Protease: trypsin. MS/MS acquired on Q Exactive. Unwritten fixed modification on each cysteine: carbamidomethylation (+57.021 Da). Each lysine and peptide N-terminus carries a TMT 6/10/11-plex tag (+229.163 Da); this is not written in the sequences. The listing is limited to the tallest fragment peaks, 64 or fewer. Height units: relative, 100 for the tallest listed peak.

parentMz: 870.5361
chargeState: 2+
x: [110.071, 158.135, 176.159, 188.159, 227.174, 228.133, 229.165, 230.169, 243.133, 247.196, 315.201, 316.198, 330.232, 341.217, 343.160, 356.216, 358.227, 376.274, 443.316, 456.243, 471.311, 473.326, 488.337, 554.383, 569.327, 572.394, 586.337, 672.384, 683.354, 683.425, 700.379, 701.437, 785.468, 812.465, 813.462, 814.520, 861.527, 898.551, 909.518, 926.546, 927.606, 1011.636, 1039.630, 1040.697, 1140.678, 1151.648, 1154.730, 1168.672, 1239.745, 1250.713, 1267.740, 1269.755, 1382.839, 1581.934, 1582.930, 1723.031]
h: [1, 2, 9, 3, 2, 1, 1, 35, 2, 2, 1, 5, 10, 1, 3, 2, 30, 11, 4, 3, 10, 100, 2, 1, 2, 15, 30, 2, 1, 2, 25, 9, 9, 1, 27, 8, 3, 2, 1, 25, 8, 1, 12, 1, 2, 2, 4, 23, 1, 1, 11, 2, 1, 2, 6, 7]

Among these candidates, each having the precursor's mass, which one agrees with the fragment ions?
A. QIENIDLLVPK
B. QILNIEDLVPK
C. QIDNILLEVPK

Chosen: C (QIDNILLEVPK). Matches among the b and y ions: 9 for A, 9 for B and 19 for C.

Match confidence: very high
Labelled peaks: y2 at 473.326, intact tag at 230.169, b1 at 358.227, b3 at 586.337, b5 at 813.462, b6 at 926.546, b4 at 700.379, b8 at 1168.672, y3 at 572.394, b7 at 1039.630, y1 at 376.274, b9 at 1267.740, b2 at 471.311, a1 at 330.232, a5 at 785.468, y4 at 701.437, y5 at 814.520, y6 at 927.606, y8 at 1154.730, a2 at 443.316, int IDN at 343.160, int IDNI at 456.243, parent-H2O^2 at 861.527, y9 at 1269.755, int IL at 227.174, b8-NH3 at 1151.648, int LE at 243.133, int LLE at 356.216, a8 at 1140.678, y4-H2O at 683.425, a6 at 898.551, a4 at 672.384, y10 at 1382.839, int NIL at 341.217, y7 at 1040.697, b6-NH3 at 909.518, b4-NH3 at 683.354, a9 at 1239.745, int NI at 228.133, y3-H2O at 554.383, b9-NH3 at 1250.713, a7 at 1011.636